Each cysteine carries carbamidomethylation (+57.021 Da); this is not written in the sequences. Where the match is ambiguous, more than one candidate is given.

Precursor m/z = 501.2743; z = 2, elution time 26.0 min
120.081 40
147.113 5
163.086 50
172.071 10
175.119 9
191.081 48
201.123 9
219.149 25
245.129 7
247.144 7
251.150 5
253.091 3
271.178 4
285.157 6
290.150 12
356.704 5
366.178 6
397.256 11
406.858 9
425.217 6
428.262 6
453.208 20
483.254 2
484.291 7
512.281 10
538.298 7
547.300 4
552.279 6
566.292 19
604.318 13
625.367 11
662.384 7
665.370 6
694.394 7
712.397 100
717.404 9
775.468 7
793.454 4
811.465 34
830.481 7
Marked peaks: 147.113 = y1, 397.256 = y3, 512.281 = y4, 625.367 = y5, 712.397 = y6, 356.704 = y6++, 811.465 = y7, 191.081 = b1, 290.150 = b2, 694.394 = y6-H2O, 793.454 = y7-H2O, 163.086 = a1, 201.123 = internal-SL, 251.150 = internal-HI, 253.091 = internal-DH, 366.178 = internal-LDH, 453.208 = internal-SLDH, 120.081 = immonium F
Top candidate: (+43.01)-FVSLDHIK - 0.99
Molecular formula: C46H72N12O13 | Theoretical neutral mass: 1000.5342 Da | Precursor error: -0.1 ppm | Share of listed intensity explained: 68% | Cleavages seen: 6 of 7 | From protein: DNA excision repair protein ERCC-6-like (ERCC6L, Q2NKX8) | Residues: 384-391 | Protein's organism: Homo sapiens | Measured neutral mass: 1000.534 Da | Residues whose order the peaks leave open: H6-I7

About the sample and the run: This one is from Homo sapiens. Conditions of this sample: run type: fraction series; strain: HEK293; material: cells; fraction: 08. Proteins were proteolysed with trypsin. Which fragmentation method? HCD.